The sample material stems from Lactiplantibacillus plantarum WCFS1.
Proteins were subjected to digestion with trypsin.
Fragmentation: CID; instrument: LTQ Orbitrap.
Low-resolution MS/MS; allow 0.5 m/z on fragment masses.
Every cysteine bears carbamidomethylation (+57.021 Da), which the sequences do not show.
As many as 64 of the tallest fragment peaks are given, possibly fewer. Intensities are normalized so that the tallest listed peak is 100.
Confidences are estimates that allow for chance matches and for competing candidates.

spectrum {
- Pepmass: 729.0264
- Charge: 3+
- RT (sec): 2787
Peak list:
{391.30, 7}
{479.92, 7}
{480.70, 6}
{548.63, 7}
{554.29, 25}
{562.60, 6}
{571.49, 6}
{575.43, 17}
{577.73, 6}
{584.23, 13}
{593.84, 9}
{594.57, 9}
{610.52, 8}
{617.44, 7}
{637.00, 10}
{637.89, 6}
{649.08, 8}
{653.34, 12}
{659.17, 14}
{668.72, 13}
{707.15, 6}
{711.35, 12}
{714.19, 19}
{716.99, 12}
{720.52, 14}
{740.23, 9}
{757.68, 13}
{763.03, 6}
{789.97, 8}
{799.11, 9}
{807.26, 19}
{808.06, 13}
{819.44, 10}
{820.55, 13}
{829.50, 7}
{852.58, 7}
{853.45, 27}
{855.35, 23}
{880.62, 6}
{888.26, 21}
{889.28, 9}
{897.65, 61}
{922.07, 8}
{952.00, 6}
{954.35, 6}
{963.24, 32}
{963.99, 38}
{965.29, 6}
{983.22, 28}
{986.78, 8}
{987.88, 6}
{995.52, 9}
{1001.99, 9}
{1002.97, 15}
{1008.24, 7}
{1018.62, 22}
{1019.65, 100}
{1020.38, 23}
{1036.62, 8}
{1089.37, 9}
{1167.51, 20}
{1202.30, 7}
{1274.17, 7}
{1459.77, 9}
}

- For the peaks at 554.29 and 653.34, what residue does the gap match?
  With a residue mass of 99.07, valine (V) matches the gap of 99.05.

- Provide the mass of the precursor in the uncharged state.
  2184.057 Da. Working: subtract the proton mass 1.00728 from the m/z, then multiply by 3.

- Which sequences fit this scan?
  YGSTAPTFSALAYDSVYMIK - 99%

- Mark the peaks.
  391.30 [y3]; 554.29 [y4]; 575.43 [b12-H2O²⁺]; 584.23 [b12²⁺]; 653.34 [y5]; 740.23 [y6]; 807.26 [b8-H2O or b16-H2O²⁺]; 853.45 [y15²⁺]; 855.35 [y7]; 897.65 [b17²⁺]; 954.35 [b18-H2O²⁺]; 963.24 [b18²⁺]; 983.22 [y18²⁺]; 1019.65 [b19²⁺]; 1089.37 [y9]; 1167.51 [b12]